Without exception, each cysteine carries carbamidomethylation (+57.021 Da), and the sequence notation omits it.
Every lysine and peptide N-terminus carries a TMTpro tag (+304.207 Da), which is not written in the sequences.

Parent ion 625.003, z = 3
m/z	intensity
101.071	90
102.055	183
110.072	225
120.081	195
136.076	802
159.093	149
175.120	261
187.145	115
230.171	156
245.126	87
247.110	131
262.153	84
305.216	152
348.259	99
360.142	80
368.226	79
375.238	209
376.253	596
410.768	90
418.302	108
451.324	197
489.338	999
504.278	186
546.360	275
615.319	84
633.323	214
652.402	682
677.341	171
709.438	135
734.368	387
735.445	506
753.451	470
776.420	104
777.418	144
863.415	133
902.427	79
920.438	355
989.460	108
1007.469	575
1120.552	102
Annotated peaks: 175.120 [y1], 262.153 [y2], 375.238 [y3], 504.278 [y4], 633.323 [y5], 734.368 [y6], 863.415 [y7], 920.438 [y8], 1007.469 [y9], 1120.552 [y10], 376.253 [b1], 489.338 [b2], 652.402 [b3], 753.451 [b4], 245.126 [y2-NH3], 615.319 [y5-H2O], 902.427 [y8-H2O], 989.460 [y9-H2O], 735.445 [b4-H2O], 348.259 [a1], 360.142 [internal ETE], 102.055 [imm(E)], 136.076 [imm(Y)], 305.216 [cleaved tag]
Potential peptides:
1. ALYTLSGETEELSR | confident
Modified residues: only the fixed ones | Formula: C75[13C]7H134N18[15N]2O29 | Theoretical neutral mass: 1871.9801 Da | Explained intensity: 76% | Cleavages seen: 13 of 13 | Protein: Calmodulin-regulated spectrin-associated protein 3 (Camsap3, Q80VC9) | Position in protein: 1174-1187 | Taxon: Mus musculus | Neutral mass: 1871.987 Da | Order not fixed by the main ion series: none

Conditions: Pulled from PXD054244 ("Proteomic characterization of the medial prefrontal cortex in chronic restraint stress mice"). The specimen is from Mus musculus. Sample conditions: material: medial prefrontal cortex. Peptides were produced with trypsin as the protease. The peptides were measured on Orbitrap Fusion Lumos.